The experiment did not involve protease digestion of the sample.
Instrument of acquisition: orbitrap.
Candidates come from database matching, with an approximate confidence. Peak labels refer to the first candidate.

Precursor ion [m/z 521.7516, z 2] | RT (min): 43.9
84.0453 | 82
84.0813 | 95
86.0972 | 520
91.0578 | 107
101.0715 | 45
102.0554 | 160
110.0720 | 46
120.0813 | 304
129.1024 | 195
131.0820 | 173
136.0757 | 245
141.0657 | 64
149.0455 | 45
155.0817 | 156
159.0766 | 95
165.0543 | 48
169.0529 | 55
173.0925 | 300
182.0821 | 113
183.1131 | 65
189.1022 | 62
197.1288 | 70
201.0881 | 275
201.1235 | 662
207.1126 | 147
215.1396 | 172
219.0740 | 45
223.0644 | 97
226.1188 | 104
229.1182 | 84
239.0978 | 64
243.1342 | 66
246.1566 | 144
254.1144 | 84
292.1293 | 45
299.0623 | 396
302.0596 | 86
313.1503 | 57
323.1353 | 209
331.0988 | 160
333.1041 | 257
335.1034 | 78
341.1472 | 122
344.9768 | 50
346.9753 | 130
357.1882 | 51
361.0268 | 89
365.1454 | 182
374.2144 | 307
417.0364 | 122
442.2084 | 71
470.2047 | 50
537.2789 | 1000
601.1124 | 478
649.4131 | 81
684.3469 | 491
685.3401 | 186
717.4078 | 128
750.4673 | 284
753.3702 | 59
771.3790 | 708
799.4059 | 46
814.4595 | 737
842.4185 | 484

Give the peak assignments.
246.16 = y2 +RA, 374.21 = y3 +Q, 537.28 = y4 +Y, 684.35 = y5 +F, 771.38 = y6 +S, 842.42 = y7 +A, 201.09 = b2 +EA, 357.19 = y3-NH3, 753.37 = y6-H2O, 254.11 = b3-H2O, 341.15 = b4-H2O, 102.06 = a1, 173.09 = a2, 84.05 = E-H2O immonium, 101.07 = Q immonium, 120.08 = F immonium, 136.08 = Y immonium

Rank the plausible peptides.
EAASFYQRA (prob. 99%)